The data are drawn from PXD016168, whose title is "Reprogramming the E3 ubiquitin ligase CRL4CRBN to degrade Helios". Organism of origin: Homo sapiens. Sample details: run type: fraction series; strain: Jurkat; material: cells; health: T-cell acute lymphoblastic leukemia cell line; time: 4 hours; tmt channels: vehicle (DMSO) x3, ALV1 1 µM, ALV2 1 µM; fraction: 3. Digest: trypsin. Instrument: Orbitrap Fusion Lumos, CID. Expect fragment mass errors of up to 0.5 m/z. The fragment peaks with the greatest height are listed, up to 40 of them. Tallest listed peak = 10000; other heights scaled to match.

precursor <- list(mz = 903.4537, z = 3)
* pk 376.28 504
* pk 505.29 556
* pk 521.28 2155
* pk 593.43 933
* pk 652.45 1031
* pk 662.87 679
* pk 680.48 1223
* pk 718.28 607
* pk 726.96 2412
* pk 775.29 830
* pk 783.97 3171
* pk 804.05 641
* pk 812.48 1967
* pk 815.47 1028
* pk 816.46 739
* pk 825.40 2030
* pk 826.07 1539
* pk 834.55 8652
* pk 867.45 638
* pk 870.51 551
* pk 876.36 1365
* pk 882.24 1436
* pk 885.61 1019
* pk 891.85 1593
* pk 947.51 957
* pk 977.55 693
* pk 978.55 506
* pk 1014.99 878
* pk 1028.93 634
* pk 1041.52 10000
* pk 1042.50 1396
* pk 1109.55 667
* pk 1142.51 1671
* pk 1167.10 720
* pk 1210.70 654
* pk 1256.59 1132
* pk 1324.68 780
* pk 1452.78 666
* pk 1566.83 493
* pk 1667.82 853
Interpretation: (tmt)-LHISPSNMTNQNTPEYM(ox)EK(tmt)
Conf.: 0.99
Mass error: +1.5 ppm
Matched intensity: 78%
Bond coverage: 12 of 18
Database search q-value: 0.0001
Taxon: Homo sapiens
Precursor neutral mass: 2707.339 Da
Fragment matches:
376.28 → y1
505.29 → y2
815.47 → y4
1041.52 → y6
521.28 → y6++
1142.51 → y7
1256.59 → y8
1014.99 → y15++
593.43 → b3
680.48 → b4
1109.55 → b8
1210.70 → b9
1324.68 → b10
662.87 → b10++
1452.78 → b11
726.96 → b11++
1566.83 → b12
783.97 → b12++
1667.82 → b13
834.55 → b13++
947.51 → b15++
1028.93 → b16++
1167.10 → b18++
825.40 → b13-H2O++
652.45 → y3 or a4
775.29 → b12-H2O++ or b12-NH3++
1042.50 → y6 isotope